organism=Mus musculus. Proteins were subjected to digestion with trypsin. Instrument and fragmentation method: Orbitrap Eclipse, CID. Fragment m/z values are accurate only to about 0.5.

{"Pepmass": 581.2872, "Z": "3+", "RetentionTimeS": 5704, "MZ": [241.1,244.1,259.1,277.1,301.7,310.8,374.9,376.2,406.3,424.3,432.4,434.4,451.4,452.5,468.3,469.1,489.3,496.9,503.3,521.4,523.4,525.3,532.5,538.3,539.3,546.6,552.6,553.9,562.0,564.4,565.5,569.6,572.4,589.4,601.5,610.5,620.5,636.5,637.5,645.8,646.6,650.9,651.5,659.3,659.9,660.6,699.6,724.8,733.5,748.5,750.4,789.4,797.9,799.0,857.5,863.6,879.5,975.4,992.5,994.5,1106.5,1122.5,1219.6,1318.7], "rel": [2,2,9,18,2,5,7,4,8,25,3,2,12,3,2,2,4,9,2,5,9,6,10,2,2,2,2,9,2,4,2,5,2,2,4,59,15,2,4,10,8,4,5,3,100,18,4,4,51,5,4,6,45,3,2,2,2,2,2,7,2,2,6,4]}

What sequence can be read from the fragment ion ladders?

At charge 3+, a precursor m/z of 581.2872 gives a neutral mass of 1740.840 Da.

y series | from C-terminus | start H2O + H+ (19.018):
y2 277.1: +258.1 = tentatively E + E
y3 424.3: +147.2 = F
y4 523.4: +99.1 = V
y6 750.4: +227.0 = a gap that may be A + R, or L/I + N, or Q + V (this step gives no order)
y7 879.5: +129.1 = E
y8 994.5: +115.0 = D
y9 1122.5: +128.0 = Q
From the last y ion to the intact peptide (MH+): 619.3 = a gap that may be E + W, after taking off the terminal +304.21 (this step gives no order)

Reading the b ions from the N-terminus, with a proton (1.007) as the start:
b1 434.4: +433.4 = E with the terminal +304.21
b2 521.4: +87.0 = S
b3 620.5: +99.1 = V
b4 748.5: +128.0 = Q
b5 863.6: +115.1 = D
b6 992.5: +128.9 = E
b7 1106.5: +114.0 = N
b8 1219.6: +113.1 = L/I
b9 1318.7: +99.1 = V
MH+ less water exceeds the last b ion by 405.1, corresponding to residues not identified by this step

Reading, N- to C-terminus: [TMTpro]-ESVQDENLVF{258.1} (unresolved stretches are given as masses). L is written for L/I.

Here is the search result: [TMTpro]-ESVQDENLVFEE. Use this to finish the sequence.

258.1: EE, 258.085 by calculation
Whole peptide: calculated 1740.838 Da, measured 1740.840.

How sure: 0.99
Fragment matches: b9++ = 659.9, b8++ = 610.5, b10++ = 733.5, b11++ = 797.9, y3 = 424.3, y2 = 277.1, b3 = 620.5, y11-H2O++ = 645.8, b7++ = 553.9, b6++ = 496.9, y2-H2O = 259.1, y4 = 523.4, a1 = 406.3, y8 = 994.5, b8 = 1219.6, b4 = 748.5, b2 = 521.4, b8-H2O++ = 601.5, b9-H2O++ = 650.9, y6 = 750.4, b9 = 1318.7, b2-H2O = 503.3, y9 = 1122.5, b7 = 1106.5, b5 = 863.6, b6 = 992.5, y7 = 879.5, b1 = 434.4